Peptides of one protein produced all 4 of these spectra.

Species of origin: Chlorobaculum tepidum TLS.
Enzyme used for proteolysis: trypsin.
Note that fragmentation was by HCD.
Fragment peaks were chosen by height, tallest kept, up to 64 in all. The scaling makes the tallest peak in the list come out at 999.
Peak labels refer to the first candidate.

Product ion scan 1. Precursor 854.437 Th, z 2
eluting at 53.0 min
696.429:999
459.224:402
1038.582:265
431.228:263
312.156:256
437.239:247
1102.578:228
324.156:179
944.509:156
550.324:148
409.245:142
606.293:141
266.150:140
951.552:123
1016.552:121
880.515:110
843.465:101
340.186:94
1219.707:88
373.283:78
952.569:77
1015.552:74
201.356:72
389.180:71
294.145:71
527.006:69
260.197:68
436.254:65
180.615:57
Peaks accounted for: 260.197 (y2+), 373.283 (y3+), 696.429 (y6+), 843.465 (y7+), 944.509 (y8+), 1015.552 (y9+), 1102.578 (y10+), 312.156 (b3+), 459.224 (b4+), 606.293 (b5+), 880.515 (y8-CH4SO+), 951.552 (y9-CH4SO+), 1038.582 (y10-CH4SO+), 294.145 (b3-H2O+), 431.228 (a4+), 324.156 (internal PPE), 340.186 (internal PEI), 437.239 (internal PPEI), 550.324 (internal PPEII)
Interpretation: [Gln->pyro-Glu]-QSLFFSATM[Oxidation]PPEIIK
Posterior probability: 99%
Runners-up: none in contention

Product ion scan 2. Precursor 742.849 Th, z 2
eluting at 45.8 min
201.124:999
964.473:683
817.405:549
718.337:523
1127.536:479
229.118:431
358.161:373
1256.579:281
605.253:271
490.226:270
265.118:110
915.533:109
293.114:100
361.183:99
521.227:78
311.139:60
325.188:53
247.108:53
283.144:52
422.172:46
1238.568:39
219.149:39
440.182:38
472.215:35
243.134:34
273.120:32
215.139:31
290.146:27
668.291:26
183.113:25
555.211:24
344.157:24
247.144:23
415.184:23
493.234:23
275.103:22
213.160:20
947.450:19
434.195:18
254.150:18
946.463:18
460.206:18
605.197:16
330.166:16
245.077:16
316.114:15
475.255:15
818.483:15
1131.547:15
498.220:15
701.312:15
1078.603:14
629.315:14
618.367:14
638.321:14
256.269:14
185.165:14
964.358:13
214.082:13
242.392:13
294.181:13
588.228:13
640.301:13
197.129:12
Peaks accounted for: 290.146 (y2+), 361.183 (y3+), 490.226 (y4+), 605.253 (y5+), 718.337 (y6+), 817.405 (y7+), 964.473 (y8+), 1127.536 (y9+), 1256.579 (y10+), 229.118 (b2+), 358.161 (b3+), 521.227 (b4+), 668.291 (b5+), 273.120 (y2-NH3+), 344.157 (y3-NH3+), 472.215 (y4-H2O+), 588.228 (y5-NH3+), 701.312 (y6-NH3+), 946.463 (y8-H2O+), 947.450 (y8-NH3+), 1238.568 (y10-H2O+), 201.124 (a2+), 330.166 (a3+), 640.301 (a5+), 185.165 (internal VL-CO), 213.160 (internal VL), 215.139 (internal IE-CO), 219.149 (internal FV-CO), 243.134 (internal IE), 245.077 (internal DE), 247.144 (internal FV), 265.118 (internal EY-CO), 275.103 (internal EY-H2O), 283.144 (internal YF-CO), 293.114 (internal EY), 311.139 (internal YF), 316.114 (internal DEA), 422.172 (internal EYF-H2O), 440.182 (internal EYF), 475.255 (internal FVLD)
Interpretation: DIEYFVLDEADR
Posterior probability: 99%
Runners-up: none in contention

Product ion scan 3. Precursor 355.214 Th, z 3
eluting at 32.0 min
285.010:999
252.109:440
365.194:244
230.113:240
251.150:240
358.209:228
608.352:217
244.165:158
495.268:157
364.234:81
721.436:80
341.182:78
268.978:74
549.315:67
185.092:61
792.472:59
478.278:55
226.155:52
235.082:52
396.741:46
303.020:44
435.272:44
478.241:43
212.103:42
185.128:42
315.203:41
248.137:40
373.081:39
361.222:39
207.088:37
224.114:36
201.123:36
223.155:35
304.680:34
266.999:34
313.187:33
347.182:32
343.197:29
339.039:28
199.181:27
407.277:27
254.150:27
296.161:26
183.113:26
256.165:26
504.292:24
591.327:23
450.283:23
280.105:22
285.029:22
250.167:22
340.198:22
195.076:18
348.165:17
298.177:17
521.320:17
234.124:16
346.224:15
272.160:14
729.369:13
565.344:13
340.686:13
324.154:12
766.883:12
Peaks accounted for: 244.165 (y2+), 358.209 (y3+), 495.268 (y4+), 248.137 (y4++), 608.352 (y5+), 304.680 (y5++), 721.436 (y6+), 361.222 (y6++), 792.472 (y7+), 396.741 (y7++), 201.123 (b2+), 272.160 (b3+), 343.197 (b4+), 226.155 (y2-H2O+), 340.198 (y3-H2O+), 341.182 (y3-NH3+), 478.241 (y4-NH3+), 591.327 (y5-NH3+), 183.113 (b2-H2O+), 254.150 (b3-H2O+), 315.203 (a4+), 212.103 (internal SAA-H2O), 230.113 (internal SAA), 256.165 (internal AAI), 364.234 (internal ILH), 365.194 (internal LHN), 435.272 (internal AILH), 478.278 (internal ILHN)
Interpretation: LSAAILHNPK
Posterior probability: 99%
Runners-up: none in contention

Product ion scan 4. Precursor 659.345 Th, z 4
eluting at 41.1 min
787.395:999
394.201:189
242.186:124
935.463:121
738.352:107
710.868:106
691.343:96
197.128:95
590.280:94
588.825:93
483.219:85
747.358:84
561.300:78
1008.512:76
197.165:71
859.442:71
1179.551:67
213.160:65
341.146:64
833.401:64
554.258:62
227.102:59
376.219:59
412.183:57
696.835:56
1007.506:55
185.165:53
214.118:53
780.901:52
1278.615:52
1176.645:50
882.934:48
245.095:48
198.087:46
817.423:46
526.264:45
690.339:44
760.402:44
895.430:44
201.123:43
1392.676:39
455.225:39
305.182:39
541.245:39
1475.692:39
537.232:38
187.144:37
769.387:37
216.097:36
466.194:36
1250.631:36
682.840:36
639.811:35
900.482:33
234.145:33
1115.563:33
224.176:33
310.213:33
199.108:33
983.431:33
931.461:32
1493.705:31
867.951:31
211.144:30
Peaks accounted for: 234.145 (y2+), 305.182 (y3+), 376.219 (y4+), 561.300 (y6+), 690.339 (y7+), 787.395 (y8+), 394.201 (y8++), 900.482 (y9+), 1115.563 (y11+), 242.186 (b2+), 1176.645 (b10+), 588.825 (b10++), 710.868 (b12++), 760.402 (b13++), 817.423 (b14++), 867.951 (b15++), 769.387 (y8-H2O+), 224.176 (b2-H2O+), 211.144 (b4-NH3++), 859.442 (b15-NH3++), 185.165 (internal VI-CO), 197.128 (internal PV), 198.087 (internal NT-H2O), 199.108 (internal PE-CO), 213.160 (internal VI), 214.118 (internal VN), 216.097 (internal NT), 227.102 (internal PE), 245.095 (internal PM[Oxidation]), 310.213 (internal IPV), 341.146 (internal PEN), 412.183 (internal PENA), 483.219 (internal PENAA), 554.258 (internal PENAAA), 691.343 (internal PVIEDH)
Interpretation: KIPVIEDHPFPM[Oxidation]VNTIPENAAASK
Posterior probability: 99%
Runners-up: none in contention

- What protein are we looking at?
  DEAD-box ATP-dependent RNA helicase RhpA (deaD-2, Q8KDL3).

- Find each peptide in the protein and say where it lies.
  DIEYFVLDEADR (148-159), QSLFFSATMPPEIIK (181-195), LSAAILHNPK (196-205), KIPVIEDHPFPMVNTIPENAAASK (366-389).

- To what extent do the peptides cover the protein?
  15% (61 of 414 residues).